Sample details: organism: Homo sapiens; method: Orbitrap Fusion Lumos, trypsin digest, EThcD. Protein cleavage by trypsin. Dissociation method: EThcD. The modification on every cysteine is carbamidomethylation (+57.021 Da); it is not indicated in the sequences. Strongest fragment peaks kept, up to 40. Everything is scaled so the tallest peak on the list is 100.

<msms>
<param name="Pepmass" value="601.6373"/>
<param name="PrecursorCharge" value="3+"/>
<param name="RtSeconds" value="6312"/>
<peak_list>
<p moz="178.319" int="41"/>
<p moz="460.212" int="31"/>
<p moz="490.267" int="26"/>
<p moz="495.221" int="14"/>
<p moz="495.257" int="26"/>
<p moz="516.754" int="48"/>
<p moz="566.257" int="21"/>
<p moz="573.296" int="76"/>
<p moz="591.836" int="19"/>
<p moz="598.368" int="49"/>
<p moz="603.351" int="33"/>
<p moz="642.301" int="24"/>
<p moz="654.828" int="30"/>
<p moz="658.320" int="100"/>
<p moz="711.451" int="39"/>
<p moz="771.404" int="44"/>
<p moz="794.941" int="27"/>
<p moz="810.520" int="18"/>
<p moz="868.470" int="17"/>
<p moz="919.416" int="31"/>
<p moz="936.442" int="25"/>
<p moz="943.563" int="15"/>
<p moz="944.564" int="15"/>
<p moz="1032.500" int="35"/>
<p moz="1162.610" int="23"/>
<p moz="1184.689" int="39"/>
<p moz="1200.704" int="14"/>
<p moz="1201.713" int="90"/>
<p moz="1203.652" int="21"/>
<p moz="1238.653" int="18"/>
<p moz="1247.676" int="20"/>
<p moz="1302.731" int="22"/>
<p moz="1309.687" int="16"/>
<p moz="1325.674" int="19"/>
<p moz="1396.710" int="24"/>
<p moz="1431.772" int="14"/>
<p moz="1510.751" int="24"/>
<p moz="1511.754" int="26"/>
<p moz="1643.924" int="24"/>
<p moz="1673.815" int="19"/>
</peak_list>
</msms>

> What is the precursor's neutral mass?
From (m/z − 1.00728) × 3 we get 1801.890 Da.

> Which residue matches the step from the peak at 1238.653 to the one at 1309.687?
Peak-to-peak difference 71.034; matches alanine (A), residue mass 71.037.

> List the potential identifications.
1) YADQAQLELIYANYK | 99%

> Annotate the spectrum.
- y5, 658.32
- y6, 771.40
- b9, 1032.50
- b8, 919.42
- c13 iso1, 1511.75
- y4, 495.26
- c8, 936.44
- c12, 1396.71
- c13, 1510.75
- z5, 642.30
- c10, 1162.61
- c5, 566.26
- c11, 1325.67
- c14, 1673.82
- z10, 1238.65
- z7, 868.47
- z11, 1309.69
- c4, 495.22
Looks chimeric with: TAAFVLPVLNR/2 at m/z 600.86, with b5 490.27, y5 598.37, b6 603.35, y6 711.45, y7 810.52